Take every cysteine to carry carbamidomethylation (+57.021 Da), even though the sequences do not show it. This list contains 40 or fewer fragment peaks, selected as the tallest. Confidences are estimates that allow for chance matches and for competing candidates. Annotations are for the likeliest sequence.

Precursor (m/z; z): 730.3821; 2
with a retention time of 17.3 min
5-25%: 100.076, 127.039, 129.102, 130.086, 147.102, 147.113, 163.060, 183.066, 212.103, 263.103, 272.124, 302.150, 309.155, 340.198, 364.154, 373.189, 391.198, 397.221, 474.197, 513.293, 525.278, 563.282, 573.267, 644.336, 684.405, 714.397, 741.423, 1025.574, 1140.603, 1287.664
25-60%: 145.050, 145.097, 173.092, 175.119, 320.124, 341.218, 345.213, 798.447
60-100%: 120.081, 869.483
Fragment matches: 147.113 (y_1 +K), 345.213 (y_3 +PT), 684.405 (y_6 +PNK), 741.423 (y_7 +G), 798.447 (y_8 +G), 869.483 (y_9 +A), 1025.574 (y_11 +GV), 513.293 (y_11^2), 1140.603 (y_12 +D), 1287.664 (y_13 +F), 644.336 (y_13^2), 173.092 (b_2 +AT), 129.102 (y_1-18), 130.086 (y_1-17), 302.150 (b_3-18), 474.197 (b_5-18), 573.267 (b_6-18), 145.097 (a_2), 212.103 (internal PN), 263.103 (internal FD), 272.124 (internal DGV), 320.124 (internal FDG), 340.198 (internal PNK), 397.221 (internal GPNK), 120.081 (F immonium)
Interpretation: ATFDGVAGGPNKPTK (almost certain)
Modifications: none; Calculated mass: 1458.7467 Da; Share of listed intensity explained: 73%; Bonds covered: 9 of 14; Taxon: Chlamydomonas reinhardtii; Neutral mass: 1458.750 Da; Order taken from the database: A1-T2, G5-V6, P10-K12, P13-T14

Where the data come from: The sample was prepared from Chlamydomonas reinhardtii. Experimental condition: strain: 21gr (CC-1690, mt+); genotype: wild type; material: cilia. Cleavage enzyme: trypsin. Which instrument and fragmentation? Q Exactive HF and HCD.